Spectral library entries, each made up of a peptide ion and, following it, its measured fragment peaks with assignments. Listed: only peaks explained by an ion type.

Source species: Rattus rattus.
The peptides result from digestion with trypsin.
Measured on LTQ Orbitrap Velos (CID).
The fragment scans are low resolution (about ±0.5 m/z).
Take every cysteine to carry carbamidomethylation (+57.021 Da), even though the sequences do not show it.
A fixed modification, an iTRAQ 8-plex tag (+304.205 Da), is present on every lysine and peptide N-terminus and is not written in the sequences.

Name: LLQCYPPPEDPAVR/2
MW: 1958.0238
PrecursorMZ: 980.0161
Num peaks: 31
390.38 5 a1
418.35 16 b1
425.34 5 y4-NH3
442.33 100 y4
443.34 22 y4 isotope
531.39 12 b2
557.31 4 y5
659.50 18 b3
660.49 5 b3 isotope
783.49 4 y7
791.60 6 a4
819.59 18 b4
820.57 7 b4 isotope
863.61 4 y8-NH3
880.55 14 y8
881.54 5 y8 isotope
954.64 16 a5
982.63 17 b5
983.64 7 b5 isotope
1079.59 7 b6
1140.62 10 y10
1141.62 7 y10 isotope
1300.60 10 y11
1301.63 6 y11 isotope
1402.74 4 b9
1428.65 6 y12
1429.66 6 y12 isotope
1517.76 50 b10
1518.74 35 b10 isotope
1541.69 12 y13
1542.72 10 y13 isotope
P(correct): 99%

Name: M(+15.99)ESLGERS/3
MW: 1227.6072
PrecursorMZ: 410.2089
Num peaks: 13
262.23 5 y2
324.88 4 y6^2+
334.74 24 b3^2+
382.21 41 b4-H2O^2+
419.87 4 b5^2+
448.26 100 y4
449.24 14 y4 isotope
452.28 10 b1
561.30 23 y5
581.37 5 b2
648.38 3 y6
650.34 14 b3-H2O
668.35 11 b3
P(correct): 99%

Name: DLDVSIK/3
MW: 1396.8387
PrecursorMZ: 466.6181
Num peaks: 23
282.91 22 y2^2+
326.44 23 y3^2+
374.49 24 b4^2+
375.83 8 y4^2+
409.00 100 b5-H2O^2+
417.94 46 b5^2+
420.34 6 b1
505.43 6 a2
533.37 7 b2
547.52 11 y2-NH3
564.46 39 y2
565.42 7 y2 isotope
633.51 5 y3-H2O
648.42 64 b3
649.44 14 b3 isotope
651.51 45 y3
652.48 11 y3 isotope
747.52 32 b4
748.49 9 b4 isotope
816.53 66 b5-H2O
817.49 23 b5-H2O isotope
834.55 25 b5
835.55 9 b5 isotope
P(correct): 99%

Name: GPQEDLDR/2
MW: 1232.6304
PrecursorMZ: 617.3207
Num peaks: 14
175.08 17 y1
362.31 51 b1
403.30 89 y3
404.38 11 y3 isotope
518.17 35 y4
587.40 16 b3
716.44 25 b4
831.48 100 b5
832.49 25 b5 isotope
872.46 68 y7
873.45 24 y7 isotope
944.57 8 b6
1059.59 66 b7
1060.54 23 b7 isotope
P(correct): 99%

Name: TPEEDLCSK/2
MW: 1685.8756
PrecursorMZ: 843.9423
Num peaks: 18
406.35 27 b1
451.33 7 y1
538.33 9 y2
614.39 4 b3-H2O
698.50 8 y3
761.62 6 b4
811.57 29 y4
812.51 10 y4 isotope
858.50 10 b5-H2O
876.50 18 b5
877.51 5 b5 isotope
926.54 10 y5
927.58 4 y5 isotope
989.44 7 b6
1055.56 10 y6
1149.65 4 b7
1281.66 100 y8
1282.64 44 y8 isotope
P(correct): 99%

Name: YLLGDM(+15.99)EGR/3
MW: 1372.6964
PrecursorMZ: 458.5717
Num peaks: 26
232.20 4 y2
254.79 3 y4^2+
312.30 3 y5^2+
331.84 6 y6-H2O^2+
340.86 40 y6^2+
347.92 25 b3^2+
361.29 9 y3
376.30 10 b4^2+
397.40 47 y7^2+
468.33 29 b1
469.36 5 b1 isotope
507.41 4 b6^2+
508.24 11 y4
509.29 2 y4 isotope
581.39 100 b2
582.38 19 b2 isotope
623.30 15 y5
624.28 3 y5 isotope
662.33 5 y6-H2O
680.30 80 y6
681.30 20 y6 isotope
694.52 25 b3
695.50 7 b3 isotope
751.50 3 b4
793.42 11 y7
794.40 3 y7 isotope
P(correct): 99%